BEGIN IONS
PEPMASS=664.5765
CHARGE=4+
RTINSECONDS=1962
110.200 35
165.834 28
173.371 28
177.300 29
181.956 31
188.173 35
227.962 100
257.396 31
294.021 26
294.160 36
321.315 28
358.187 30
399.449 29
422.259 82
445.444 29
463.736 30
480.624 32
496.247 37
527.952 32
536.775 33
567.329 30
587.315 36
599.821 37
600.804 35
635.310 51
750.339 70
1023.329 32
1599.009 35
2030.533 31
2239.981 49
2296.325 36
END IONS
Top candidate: (+229.16)-YH(+57.02)QTQQQTTTTTTVDGQTSSR - tentative, 40%
Matched peaks: 750.34 -> y7; 635.31 -> y6; 587.32 -> b2; 294.16 -> b2^2; 600.80 -> b7^2; 536.78 -> b6^2; 358.19 -> b3^2; 463.74 -> b5-18^2

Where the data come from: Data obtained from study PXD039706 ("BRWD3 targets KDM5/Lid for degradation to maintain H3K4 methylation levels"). Sample organism: Drosophila melanogaster. Recorded for this sample: material: embryos; time: 18-24 h after egg laying; extract: anti-HA immunoprecipitation; mixed conditions: BRWD3-HA IP and Oregon-R control IP, 3 replicates each. Cleaved with trypsin. Instrument = Orbitrap Fusion; fragmentation = HCD.